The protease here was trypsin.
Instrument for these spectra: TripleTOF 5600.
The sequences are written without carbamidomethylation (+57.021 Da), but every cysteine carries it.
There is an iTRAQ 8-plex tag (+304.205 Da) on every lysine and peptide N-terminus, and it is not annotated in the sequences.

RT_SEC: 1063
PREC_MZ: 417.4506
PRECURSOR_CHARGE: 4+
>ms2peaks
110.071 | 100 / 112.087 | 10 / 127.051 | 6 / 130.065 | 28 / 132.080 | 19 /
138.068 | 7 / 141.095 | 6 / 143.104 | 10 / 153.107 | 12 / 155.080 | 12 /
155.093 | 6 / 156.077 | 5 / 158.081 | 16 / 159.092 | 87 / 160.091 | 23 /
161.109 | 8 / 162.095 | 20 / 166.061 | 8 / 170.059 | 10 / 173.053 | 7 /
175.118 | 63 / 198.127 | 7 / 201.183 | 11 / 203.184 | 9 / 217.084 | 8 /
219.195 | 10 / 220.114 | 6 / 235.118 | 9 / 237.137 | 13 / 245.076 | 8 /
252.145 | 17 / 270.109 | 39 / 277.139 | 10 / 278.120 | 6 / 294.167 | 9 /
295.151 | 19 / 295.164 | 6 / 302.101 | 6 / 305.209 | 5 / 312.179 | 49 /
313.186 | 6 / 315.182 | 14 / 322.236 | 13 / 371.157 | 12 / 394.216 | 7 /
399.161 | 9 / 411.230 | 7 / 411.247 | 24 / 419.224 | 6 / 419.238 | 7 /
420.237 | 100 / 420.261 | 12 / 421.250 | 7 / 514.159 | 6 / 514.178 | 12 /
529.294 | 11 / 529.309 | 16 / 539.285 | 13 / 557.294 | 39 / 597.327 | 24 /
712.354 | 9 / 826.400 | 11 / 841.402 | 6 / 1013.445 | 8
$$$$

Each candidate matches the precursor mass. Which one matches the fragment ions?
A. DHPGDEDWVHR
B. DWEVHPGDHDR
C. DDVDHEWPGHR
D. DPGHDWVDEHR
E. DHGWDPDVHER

The peptide is DHPGDEDWVHR (A). Matching b and y ions: 10 for A, 2 for B, 3 for C, 5 for D and 3 for E.

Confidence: firm
Ion assignments: 420.237 [b1], 110.071 [H immonium], 159.092 [W immonium], 175.118 [y1], 312.179 [y2], 557.294 [b2], 270.109 [internal-PGD], 597.327 [y4], 411.247 [y3], 295.151 [y2-NH3], 529.309 [a2], 539.285 [b2-H2O], 237.137 [internal-VH], 155.080 [internal-PG], 514.178 [internal-PGDED], 826.400 [b5], 112.087 [R-NH3 immonium], 235.118 [internal-HP], 294.167 [y2-H2O], 712.354 [y5], 245.076 [internal-DE], 1013.445 [y8], 217.084 [internal-DE-CO], 394.216 [y3-NH3], 302.101 [internal-GDE], 841.402 [y6]